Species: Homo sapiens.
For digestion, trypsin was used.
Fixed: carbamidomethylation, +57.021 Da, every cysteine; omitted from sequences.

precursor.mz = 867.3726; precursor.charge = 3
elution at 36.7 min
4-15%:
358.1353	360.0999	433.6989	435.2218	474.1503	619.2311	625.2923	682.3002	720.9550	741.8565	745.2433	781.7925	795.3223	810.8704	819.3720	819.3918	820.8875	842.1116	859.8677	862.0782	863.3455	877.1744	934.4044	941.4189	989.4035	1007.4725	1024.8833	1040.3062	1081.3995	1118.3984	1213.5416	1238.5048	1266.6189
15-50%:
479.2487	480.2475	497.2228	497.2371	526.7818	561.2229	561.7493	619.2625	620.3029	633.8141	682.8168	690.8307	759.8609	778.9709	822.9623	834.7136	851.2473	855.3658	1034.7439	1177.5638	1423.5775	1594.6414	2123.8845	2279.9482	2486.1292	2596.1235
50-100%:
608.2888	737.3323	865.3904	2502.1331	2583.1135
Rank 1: ILLVDS[+79.9663]PGMGNADDEQQEEGTSSK
P(correct): 0.99
PTMs: phosphorylation on S6; Intensity explained: 36%; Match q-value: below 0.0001; Protein match: General transcription factor 3C polypeptide 4 (GTF3C4, Q9UKN8); Position in protein: 606-629; Taxon: Homo sapiens; Observed mass: 2599.096 Da; Stretches of unproven order: I1-V4, D5-G8, G10-N11, A12-D13, G20-T21, S22-K24
Fragment matches: 479.2487 (y5) | 608.2888 (y6) | 737.3323 (y7) | 865.3904 (y8) | 497.2228 (y9^2) | 561.7493 (y10^2) | 619.2625 (y11^2) | 1423.5775 (y13) | 1594.6414 (y15) | 863.3455 (y16^2) | 1081.3995 (y20^2) | 2279.9482 (b21) | 834.7136 (p-H3PO4^3) | 358.1353 (GNAD internal)